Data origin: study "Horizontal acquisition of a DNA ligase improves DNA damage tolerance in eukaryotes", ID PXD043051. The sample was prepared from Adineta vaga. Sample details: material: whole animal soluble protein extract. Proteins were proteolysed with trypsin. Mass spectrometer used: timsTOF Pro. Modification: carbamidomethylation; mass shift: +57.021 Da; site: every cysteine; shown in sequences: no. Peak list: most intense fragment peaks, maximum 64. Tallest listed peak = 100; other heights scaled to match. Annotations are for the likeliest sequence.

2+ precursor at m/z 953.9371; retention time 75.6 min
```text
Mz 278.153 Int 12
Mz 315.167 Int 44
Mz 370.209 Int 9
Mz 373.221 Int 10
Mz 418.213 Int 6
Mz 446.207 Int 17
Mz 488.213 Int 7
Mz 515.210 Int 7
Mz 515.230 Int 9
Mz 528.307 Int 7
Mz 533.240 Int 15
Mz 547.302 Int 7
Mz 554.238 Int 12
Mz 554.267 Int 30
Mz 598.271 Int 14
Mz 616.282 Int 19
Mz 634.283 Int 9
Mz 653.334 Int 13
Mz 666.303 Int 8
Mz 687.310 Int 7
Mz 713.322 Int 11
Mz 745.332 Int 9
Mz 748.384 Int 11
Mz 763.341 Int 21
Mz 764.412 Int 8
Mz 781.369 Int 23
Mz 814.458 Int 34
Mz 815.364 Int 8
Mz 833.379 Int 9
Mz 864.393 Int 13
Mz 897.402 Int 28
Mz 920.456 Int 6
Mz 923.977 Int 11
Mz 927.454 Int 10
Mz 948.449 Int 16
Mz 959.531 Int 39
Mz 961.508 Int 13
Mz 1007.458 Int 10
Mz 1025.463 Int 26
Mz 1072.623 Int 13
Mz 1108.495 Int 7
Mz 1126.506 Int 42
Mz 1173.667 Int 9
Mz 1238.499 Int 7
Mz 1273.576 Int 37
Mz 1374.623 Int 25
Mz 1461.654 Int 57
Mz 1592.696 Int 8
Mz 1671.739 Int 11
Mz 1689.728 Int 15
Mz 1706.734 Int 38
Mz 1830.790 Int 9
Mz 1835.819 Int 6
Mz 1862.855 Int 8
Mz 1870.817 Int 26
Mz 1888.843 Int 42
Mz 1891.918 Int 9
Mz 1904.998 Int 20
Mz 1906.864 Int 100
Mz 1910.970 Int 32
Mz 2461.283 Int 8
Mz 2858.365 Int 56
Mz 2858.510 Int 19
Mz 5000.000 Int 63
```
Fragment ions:
  278.153 y2
  554.267 y4
  653.334 y5
  897.402 y7
  1025.463 y8
  1126.506 y9
  1273.576 y10
  1374.623 y11
  1461.654 y12
  1592.696 y13
  1706.734 y14
  315.167 b3
  446.207 b4
  533.240 b5
  634.283 b6
  1007.458 y8-H2O
  1108.495 y9-H2O
  1689.728 y14-NH3
  515.230 b5-H2O
  616.282 b6-H2O
  763.341 b7-H2O
  864.393 b8-H2O
  418.213 a4
  1906.864 precursor
Peptide candidates:
1. SINMSTFTQDEVEFMK, 99%
PTMs: none | Molecular formula: C82H127N19O29S2 | Precursor error: +5.7 ppm | Intensity explained: 49% | Bond coverage: 11 of 15 | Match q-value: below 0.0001 | Observed mass: 1905.860 Da